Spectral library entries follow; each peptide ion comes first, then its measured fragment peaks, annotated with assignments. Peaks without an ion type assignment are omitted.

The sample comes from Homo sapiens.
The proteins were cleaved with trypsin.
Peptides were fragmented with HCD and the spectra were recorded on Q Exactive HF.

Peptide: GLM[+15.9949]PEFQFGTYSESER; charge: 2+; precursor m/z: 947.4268
101.072 108 imm(Q)
120.082 265 imm(F)
136.076 206 imm(Y)
143.119 155 a2
171.113 411 b2
175.120 276 y1
199.109 140 int(PE-CO)
227.104 316 int(PE)
254.150 124 b3-CH4SO
318.149 365 b3
374.173 153 y3-NH3
391.196 154 y3
502.229 105 y4-H2O
607.272 128 y5
770.328 120 y6
779.851 99 y13-H2O++
788.854 281 y13++
928.406 581 y8
1075.471 502 y9
1203.531 335 y10
1350.610 326 y11
1576.692 999 y13
How sure: 0.99

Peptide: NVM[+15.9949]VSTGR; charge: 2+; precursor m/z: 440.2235
175.120 170 y1
186.125 999 a2
214.119 214 b2
361.154 107 b3
420.222 487 y4
519.291 610 y5
602.328 817 y6-CH4SO
666.327 432 y6
How sure: 0.99

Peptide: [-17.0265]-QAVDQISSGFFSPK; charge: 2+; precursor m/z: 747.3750
101.072 239 imm(Q)
120.081 863 imm(F)
129.103 271 y1-H2O
130.087 161 y1-NH3
147.113 320 y1
173.130 115 int(IS-CO)
201.125 119 int(IS)
244.094 546 int(DQ)
244.167 469 y2
254.151 132 a3
282.145 193 b3
331.199 266 y3
343.161 207 int(VDQ)
397.173 327 b4
414.198 225 int(AVDQ)
525.230 321 b5
638.319 134 b6
682.354 143 y6
769.382 189 y7
856.424 999 y8
969.515 346 y9
How sure: 0.99